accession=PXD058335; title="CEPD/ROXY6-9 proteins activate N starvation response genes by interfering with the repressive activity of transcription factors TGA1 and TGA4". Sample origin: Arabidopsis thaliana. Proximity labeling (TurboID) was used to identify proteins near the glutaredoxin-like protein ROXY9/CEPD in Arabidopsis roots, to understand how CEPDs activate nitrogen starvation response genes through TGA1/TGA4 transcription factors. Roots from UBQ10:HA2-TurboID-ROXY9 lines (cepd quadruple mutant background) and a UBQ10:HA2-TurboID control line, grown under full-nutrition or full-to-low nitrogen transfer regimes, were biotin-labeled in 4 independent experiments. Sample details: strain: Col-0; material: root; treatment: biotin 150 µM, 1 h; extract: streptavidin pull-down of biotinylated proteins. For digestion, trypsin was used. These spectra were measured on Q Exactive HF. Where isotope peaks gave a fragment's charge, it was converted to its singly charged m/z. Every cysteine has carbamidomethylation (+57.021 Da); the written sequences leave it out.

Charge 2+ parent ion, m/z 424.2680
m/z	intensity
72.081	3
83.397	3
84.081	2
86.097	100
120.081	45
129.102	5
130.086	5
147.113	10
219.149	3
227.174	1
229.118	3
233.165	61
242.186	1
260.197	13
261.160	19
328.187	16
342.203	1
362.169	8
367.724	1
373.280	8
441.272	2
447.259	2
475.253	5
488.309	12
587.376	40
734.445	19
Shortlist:
1) LFVDILK | 99%
Mods: none | Chemical formula: C42H70N8O10 | Theoretical neutral mass: 846.5215 Da | Error: -0.1 ppm | Share of listed intensity explained: 98% | Bonds covered: 6 of 6 | Stretches of unproven order: none
What each peak is: 147.113: y1, 260.197: y2, 373.280: y3, 488.309: y4, 587.376: y5, 734.445: y6, 367.724: y6(2+), 261.160: b2, 475.253: b4, 129.102: y1-H2O, 130.086: y1-NH3, 242.186: y2-H2O, 233.165: a2, 447.259: a4, 227.174: int. IL, 229.118: int. DI, 328.187: int. VDI, 342.203: int. DIL, 362.169: int. FVD, 441.272: int. VDIL, 72.081: imm. V, 84.081: imm. K-NH3, 86.097: imm. L/I, 120.081: imm. F